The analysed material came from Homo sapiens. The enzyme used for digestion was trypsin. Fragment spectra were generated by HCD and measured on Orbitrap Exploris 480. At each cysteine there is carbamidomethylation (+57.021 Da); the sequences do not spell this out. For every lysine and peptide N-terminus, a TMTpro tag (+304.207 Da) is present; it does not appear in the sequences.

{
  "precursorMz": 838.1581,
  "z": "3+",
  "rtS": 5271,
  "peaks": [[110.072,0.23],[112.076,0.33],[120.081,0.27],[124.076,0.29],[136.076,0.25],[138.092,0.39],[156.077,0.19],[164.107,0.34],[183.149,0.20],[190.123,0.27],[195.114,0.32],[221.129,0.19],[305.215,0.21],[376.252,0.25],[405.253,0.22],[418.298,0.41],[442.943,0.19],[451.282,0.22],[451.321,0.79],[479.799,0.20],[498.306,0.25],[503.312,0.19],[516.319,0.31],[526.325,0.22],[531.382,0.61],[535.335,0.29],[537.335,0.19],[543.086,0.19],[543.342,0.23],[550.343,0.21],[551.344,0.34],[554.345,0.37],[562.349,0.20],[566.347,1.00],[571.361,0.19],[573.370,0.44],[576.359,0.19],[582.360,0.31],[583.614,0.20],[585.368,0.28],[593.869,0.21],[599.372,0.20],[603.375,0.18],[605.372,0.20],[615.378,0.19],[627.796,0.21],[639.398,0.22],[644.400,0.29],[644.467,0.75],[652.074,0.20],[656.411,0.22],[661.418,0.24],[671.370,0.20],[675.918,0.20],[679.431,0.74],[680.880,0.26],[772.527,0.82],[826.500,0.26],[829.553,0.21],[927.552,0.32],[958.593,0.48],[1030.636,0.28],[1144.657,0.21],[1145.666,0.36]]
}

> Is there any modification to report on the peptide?
No, nothing to report.

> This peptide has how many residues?
The peptide has 17 residues.

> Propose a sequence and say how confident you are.
LLLQGEADQSLLTFIDK, very high

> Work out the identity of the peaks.
imm F (120.08); tag ion (305.22); b1 (418.30); y1 (451.32); b2 (531.38); y2 (566.35); b3 (644.47); y3-H2O (661.42); y3 (679.43); b4 (772.53); y4 (826.50); b5 (829.55); y5 (927.55); b6 (958.59); b8 (1144.66)

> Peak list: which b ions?
b1, b2, b3, b4, b5, b6 and b8.

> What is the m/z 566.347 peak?
What appears at m/z 566.347 is y2, namely the last 2 residues (DK), charge 1+.

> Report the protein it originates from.
DNA-dependent protein kinase catalytic subunit (PRKDC, P78527), residues 3051 to 3067.

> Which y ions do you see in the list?
y1, y2, y3, y4 and y5.